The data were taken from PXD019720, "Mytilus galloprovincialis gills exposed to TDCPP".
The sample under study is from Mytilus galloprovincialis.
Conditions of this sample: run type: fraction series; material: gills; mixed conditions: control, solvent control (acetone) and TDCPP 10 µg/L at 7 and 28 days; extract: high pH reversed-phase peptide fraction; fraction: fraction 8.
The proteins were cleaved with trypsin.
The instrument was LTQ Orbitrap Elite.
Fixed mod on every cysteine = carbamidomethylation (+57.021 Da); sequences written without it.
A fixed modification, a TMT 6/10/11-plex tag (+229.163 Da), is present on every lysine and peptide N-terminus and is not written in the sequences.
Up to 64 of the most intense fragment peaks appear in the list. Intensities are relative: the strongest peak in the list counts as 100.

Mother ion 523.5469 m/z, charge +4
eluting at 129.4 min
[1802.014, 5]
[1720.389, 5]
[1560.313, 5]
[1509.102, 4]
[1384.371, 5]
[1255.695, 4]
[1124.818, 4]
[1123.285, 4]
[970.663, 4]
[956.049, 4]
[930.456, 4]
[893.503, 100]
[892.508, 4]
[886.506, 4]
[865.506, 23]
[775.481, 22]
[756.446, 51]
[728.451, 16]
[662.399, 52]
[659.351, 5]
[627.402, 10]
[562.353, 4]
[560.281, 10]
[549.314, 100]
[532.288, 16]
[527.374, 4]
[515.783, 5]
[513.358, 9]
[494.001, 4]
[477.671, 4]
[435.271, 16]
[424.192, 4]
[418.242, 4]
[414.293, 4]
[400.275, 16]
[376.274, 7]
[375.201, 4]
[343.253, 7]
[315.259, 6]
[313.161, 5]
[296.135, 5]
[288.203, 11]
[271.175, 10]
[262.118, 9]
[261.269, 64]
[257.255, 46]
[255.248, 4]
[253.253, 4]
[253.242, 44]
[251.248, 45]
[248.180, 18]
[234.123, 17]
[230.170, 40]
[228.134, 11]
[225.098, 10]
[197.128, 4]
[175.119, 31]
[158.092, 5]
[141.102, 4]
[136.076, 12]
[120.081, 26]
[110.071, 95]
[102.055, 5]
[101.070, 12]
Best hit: LGINEHHSAQILNFLR (0.99)
Mods: only the fixed ones
Chemical formula: C91[13C]4H152N27[15N]O25
Intensity explained: 69%
Bond coverage: 13 of 15
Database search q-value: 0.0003
Source protein: Leucine zipper transcription factor-like protein 1 (MGAL_10B078269, A0A8B6EUH6)
Protein positions: 5-20
Precursor neutral mass: 2090.158 Da
Residues whose order the peaks leave open: S8-Q10
Peak identities:
[1802.014, 5] = n/a
[1720.389, 5] = n/a
[1560.313, 5] = n/a
[1509.102, 4] = n/a
[1384.371, 5] = n/a
[1255.695, 4] = n/a
[1124.818, 4] = n/a
[1123.285, 4] = n/a
[970.663, 4] = n/a
[956.049, 4] = n/a
[930.456, 4] = n/a
[893.503, 100] = b6
[892.508, 4] = n/a
[886.506, 4] = y7-NH3
[865.506, 23] = a6
[775.481, 22] = y6
[756.446, 51] = b5
[728.451, 16] = a5
[662.399, 52] = y5
[659.351, 5] = n/a
[627.402, 10] = b4
[562.353, 4] = n/a
[560.281, 10] = n/a
[549.314, 100] = y4
[532.288, 16] = y4-NH3
[527.374, 4] = n/a
[515.783, 5] = b7 2+
[513.358, 9] = b3
[494.001, 4] = n/a
[477.671, 4] = n/a
[435.271, 16] = y3
[424.192, 4] = int HSAQ
[418.242, 4] = y3-NH3
[414.293, 4] = n/a
[400.275, 16] = b2
[376.274, 7] = n/a
[375.201, 4] = int LNF
[343.253, 7] = b1
[315.259, 6] = a1
[313.161, 5] = n/a
[296.135, 5] = int HSA
[288.203, 11] = y2
[271.175, 10] = y2-NH3
[262.118, 9] = int NF
[261.269, 64] = n/a
[257.255, 46] = n/a
[255.248, 4] = n/a
[253.253, 4] = n/a
[253.242, 44] = n/a
[251.248, 45] = n/a
[248.180, 18] = n/a
[234.123, 17] = int NF-CO
[230.170, 40] = whole tag
[228.134, 11] = int IN
[225.098, 10] = int HS
[197.128, 4] = n/a
[175.119, 31] = y1
[158.092, 5] = y1-NH3
[141.102, 4] = n/a
[136.076, 12] = n/a
[120.081, 26] = imm F
[110.071, 95] = imm H
[102.055, 5] = imm E
[101.070, 12] = imm Q